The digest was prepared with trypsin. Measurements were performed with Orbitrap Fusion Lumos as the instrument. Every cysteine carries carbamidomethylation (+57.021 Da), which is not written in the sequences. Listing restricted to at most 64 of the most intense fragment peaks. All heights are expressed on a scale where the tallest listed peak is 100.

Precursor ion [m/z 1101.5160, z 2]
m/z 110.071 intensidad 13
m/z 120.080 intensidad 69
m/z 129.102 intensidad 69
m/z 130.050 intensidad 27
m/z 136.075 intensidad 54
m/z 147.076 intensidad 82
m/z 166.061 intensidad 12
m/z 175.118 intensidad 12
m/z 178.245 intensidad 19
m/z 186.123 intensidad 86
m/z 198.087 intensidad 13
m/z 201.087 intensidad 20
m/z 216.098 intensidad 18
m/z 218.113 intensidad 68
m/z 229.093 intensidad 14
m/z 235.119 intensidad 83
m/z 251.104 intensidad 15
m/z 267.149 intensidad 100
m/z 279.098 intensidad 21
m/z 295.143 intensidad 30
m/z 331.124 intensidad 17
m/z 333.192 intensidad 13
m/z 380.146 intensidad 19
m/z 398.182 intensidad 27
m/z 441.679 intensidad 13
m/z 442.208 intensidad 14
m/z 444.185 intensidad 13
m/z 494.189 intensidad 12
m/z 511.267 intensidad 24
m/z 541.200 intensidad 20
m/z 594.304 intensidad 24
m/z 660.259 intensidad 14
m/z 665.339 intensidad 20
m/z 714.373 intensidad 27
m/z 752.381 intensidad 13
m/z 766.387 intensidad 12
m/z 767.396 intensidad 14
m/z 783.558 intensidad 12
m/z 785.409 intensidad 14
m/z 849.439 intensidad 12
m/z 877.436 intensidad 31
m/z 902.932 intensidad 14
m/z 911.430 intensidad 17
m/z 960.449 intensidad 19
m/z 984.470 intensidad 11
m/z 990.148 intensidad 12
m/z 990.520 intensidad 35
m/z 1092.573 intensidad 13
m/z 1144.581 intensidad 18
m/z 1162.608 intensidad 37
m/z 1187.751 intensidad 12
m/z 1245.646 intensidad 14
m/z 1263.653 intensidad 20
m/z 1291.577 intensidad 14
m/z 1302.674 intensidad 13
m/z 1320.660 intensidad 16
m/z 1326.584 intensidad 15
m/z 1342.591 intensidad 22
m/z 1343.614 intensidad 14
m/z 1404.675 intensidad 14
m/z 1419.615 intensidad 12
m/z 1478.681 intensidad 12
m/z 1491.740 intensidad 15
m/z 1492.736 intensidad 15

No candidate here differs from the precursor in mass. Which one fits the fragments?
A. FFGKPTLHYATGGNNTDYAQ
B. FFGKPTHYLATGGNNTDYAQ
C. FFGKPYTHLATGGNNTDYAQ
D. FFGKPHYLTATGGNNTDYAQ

FFGKPHYLTATGGNNTDYAQ, listed as D. Matched b and y ions: 8 for A, 8 for B, 8 for C and 10 for D.

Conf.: 99%
Fragment annotation: y(1) +Q (147.076) | y(2) +A (218.113) | b(2) +FF (295.143) | b(6) (714.373) | b(7) +Y (877.436) | b(8) +L (990.520) | b(10) +TA (1162.608) | b(11) +T (1263.653) | b(14) +GGN (1491.740) | b(17)(2+) +NTD (911.430) | y(1)-17 (130.050) | y(2)-17 (201.087) | b(11)-18 (1245.646) | b(12)-18 (1302.674) | a(2) (267.149) | a(7) (849.439) | GK internal (186.123) | NT-18 internal (198.087) | NT internal (216.098) | NN internal (229.093) | PH internal (235.119) | DY-28 internal (251.104) | DY internal (279.098) | NTD internal (331.124) | FGK internal (333.192) | TDY internal (380.146) | PHY internal (398.182) | NTDY internal (494.189) | PHYL internal (511.267) | imm. H (110.071) | imm. F (120.080) | imm. Y (136.075) | b(14) M+1 (1492.736)